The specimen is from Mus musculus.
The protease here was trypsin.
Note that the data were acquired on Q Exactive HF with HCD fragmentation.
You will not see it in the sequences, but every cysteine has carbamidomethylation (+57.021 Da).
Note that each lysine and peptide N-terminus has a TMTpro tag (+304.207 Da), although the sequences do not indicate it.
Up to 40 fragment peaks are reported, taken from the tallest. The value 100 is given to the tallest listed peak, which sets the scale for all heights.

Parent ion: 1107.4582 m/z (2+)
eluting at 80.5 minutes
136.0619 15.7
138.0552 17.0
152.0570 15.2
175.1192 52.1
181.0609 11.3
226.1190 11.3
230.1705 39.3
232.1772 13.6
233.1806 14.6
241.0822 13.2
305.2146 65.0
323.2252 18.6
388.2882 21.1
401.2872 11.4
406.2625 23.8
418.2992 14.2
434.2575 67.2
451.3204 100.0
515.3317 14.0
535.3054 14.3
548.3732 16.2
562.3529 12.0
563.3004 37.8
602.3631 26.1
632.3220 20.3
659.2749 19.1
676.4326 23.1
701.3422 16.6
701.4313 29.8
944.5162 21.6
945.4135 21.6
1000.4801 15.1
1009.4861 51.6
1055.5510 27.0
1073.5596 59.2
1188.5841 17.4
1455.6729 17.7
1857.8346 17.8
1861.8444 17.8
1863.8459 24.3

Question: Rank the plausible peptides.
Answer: EES(+79.97)S(+79.97)EDENEVSNILR, fairly high

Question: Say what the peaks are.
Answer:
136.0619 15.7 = none
138.0552 17.0 = none
152.0570 15.2 = none
175.1192 52.1 = y1
181.0609 11.3 = none
226.1190 11.3 = none
230.1705 39.3 = none
232.1772 13.6 = none
233.1806 14.6 = none
241.0822 13.2 = none
305.2146 65.0 = intact tag
323.2252 18.6 = none
388.2882 21.1 = none
401.2872 11.4 = y3
406.2625 23.8 = a1
418.2992 14.2 = none
434.2575 67.2 = b1
451.3204 100.0 = none
515.3317 14.0 = y4
535.3054 14.3 = a2
548.3732 16.2 = none
562.3529 12.0 = none
563.3004 37.8 = b2
602.3631 26.1 = y5
632.3220 20.3 = b3-H3PO4
659.2749 19.1 = none
676.4326 23.1 = none
701.3422 16.6 = none
701.4313 29.8 = y6
944.5162 21.6 = y8
945.4135 21.6 = none
1000.4801 15.1 = none
1009.4861 51.6 = none
1055.5510 27.0 = y9-H2O
1073.5596 59.2 = y9
1188.5841 17.4 = y10
1455.6729 17.7 = none
1857.8346 17.8 = none
1861.8444 17.8 = none
1863.8459 24.3 = none

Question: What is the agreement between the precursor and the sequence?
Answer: From the calculated m/z, 1107.4622, an error of -3.6 ppm follows.

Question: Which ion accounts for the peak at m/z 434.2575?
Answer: m/z 434.2575 represents b1, namely the first residue (E), charge 1+.

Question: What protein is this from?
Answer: OTU domain-containing protein 4 (Otud4, B2RRE7), residues 1014 to 1028.

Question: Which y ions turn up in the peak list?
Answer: y1, y3, y4, y5, y6, y8, y9 and y10.